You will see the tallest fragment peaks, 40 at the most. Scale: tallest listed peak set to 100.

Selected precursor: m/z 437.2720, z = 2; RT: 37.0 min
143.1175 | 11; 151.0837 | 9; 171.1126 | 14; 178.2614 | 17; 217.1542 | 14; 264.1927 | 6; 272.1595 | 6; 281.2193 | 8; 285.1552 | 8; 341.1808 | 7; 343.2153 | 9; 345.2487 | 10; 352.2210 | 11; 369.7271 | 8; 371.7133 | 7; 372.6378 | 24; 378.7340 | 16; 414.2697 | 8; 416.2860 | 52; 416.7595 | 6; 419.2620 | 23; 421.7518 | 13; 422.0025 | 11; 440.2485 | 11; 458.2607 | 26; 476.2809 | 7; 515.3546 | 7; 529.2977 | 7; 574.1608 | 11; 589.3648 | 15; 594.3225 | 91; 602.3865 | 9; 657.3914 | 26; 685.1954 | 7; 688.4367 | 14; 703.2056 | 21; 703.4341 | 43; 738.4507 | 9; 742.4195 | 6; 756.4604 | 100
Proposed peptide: AVTSVAKVV
Match confidence: secure
PTMs: none
Calculated mass: 872.5331 Da
Mass error: -4.2 ppm
Matched intensity: 56%
From protein: Interferon alpha-inducible protein 27, mitochondrial (IFI27, P40305)
Taxon: Homo sapiens
Measured neutral mass: 872.529 Da
Order taken from the database: A1-V2
Peak assignments: 217.15 is y2, 345.25 is y3, 416.29 is y4, 515.35 is y5, 602.39 is y6, 703.43 is y7, 352.22 is y7++, 171.11 is b2, 272.16 is b3, 458.26 is b5, 529.30 is b6, 657.39 is b7, 756.46 is b8, 378.73 is b8++, 343.22 is y7-H2O++, 341.18 is b4-H2O, 440.25 is b5-H2O, 738.45 is b8-H2O, 369.73 is b8-H2O++, 143.12 is a2

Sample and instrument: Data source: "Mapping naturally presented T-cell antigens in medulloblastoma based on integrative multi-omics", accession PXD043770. The biological source of the sample is Homo sapiens. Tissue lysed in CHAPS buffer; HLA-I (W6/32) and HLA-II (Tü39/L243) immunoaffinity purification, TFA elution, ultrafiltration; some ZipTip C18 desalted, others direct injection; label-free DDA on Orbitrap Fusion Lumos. No protease step here; the peptides were measured undigested. The instrument in this experiment was Orbitrap Fusion Lumos; ions were fragmented by CID.